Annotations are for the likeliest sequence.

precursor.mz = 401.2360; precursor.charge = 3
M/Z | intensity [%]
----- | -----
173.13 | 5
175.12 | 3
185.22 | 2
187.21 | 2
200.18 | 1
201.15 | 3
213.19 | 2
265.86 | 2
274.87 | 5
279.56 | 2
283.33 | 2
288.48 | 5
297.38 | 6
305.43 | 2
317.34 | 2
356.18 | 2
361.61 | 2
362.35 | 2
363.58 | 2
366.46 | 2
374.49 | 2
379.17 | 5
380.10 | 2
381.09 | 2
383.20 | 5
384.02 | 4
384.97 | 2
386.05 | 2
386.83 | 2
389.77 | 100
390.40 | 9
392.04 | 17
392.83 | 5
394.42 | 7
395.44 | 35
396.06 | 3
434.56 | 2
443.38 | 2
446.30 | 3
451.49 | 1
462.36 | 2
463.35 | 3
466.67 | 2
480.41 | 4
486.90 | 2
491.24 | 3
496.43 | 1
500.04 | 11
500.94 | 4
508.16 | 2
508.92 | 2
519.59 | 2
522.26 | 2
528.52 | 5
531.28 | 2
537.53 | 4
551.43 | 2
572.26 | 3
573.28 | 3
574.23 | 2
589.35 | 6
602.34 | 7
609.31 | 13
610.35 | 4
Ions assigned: 446.30 -> y4 | 609.31 -> y5 +Y | 379.17 -> b3 +KLH | 480.41 -> b4 +T | 395.44 -> precursor-H2O³⁺ | 380.10 -> b3 iso1 | 610.35 -> y5 iso1
Top candidate: KLHTLYEGLK
Match confidence: secure
Monoisotopic mass: 1200.6867 Da; Precursor error: -0.4 ppm; Matched intensity: 19%; Bonds covered: 4 of 9; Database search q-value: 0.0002; Neutral mass: 1200.686 Da

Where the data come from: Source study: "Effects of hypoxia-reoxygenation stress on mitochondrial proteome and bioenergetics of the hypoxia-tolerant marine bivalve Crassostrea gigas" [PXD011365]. The specimen is from Magallana gigas. Sample details: material: gill mitochondria; extract: phosphoprotein-enriched mitochondrial proteins. The proteins had been digested by trypsin. Fragments were measured at unit resolution, so match them within 0.5 m/z.